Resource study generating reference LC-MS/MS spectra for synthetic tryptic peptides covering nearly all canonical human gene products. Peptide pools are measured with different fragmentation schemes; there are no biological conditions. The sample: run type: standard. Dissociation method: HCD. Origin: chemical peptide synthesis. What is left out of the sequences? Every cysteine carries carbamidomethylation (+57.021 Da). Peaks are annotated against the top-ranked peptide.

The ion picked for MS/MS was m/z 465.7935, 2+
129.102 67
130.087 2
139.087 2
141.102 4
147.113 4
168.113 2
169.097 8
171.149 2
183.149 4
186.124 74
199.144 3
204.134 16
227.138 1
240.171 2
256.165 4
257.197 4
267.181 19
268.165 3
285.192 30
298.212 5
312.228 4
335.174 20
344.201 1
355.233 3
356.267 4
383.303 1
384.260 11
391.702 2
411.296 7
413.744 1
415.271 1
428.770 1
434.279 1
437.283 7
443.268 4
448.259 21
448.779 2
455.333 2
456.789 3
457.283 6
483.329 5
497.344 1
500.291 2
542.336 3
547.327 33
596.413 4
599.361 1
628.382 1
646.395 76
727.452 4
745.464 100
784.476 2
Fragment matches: y1-H2O 129.10 | y1-NH3 130.09 | y1 147.11 | b2-H2O 168.11 | b2-NH3 169.10 | internal VV-CO 171.15 | b2 186.12 | internal VV 199.14 | y2 204.13 | a3 257.20 | b3-H2O 267.18 | b3-NH3 268.17 | b3 285.19 | internal VVV 298.21 | internal VVL 312.23 | y3 335.17 | internal VLM 344.20 | a4 356.27 | b4 384.26 | internal VVVL 411.30 | y8-NH3++ 428.77 | y8++ 437.28 | internal VVLM 443.27 | y4 448.26 | a5 455.33 | p-H2O++ 456.79 | p-NH3++ 457.28 | b5 483.33 | y5 547.33 | b6 596.41 | y6 646.40 | b7 727.45 | y7 745.46 | b8 784.48
Ranking:
#1 GKVVVLMGK (prob. 99%)
Molecular formula: C42H79N11O10S
Calculated monoisotopic mass: 929.5732 Da
Precursor error: -0.8 ppm
Matched intensity: 94%
Observed mass: 929.572 Da
Stretches of unproven order: none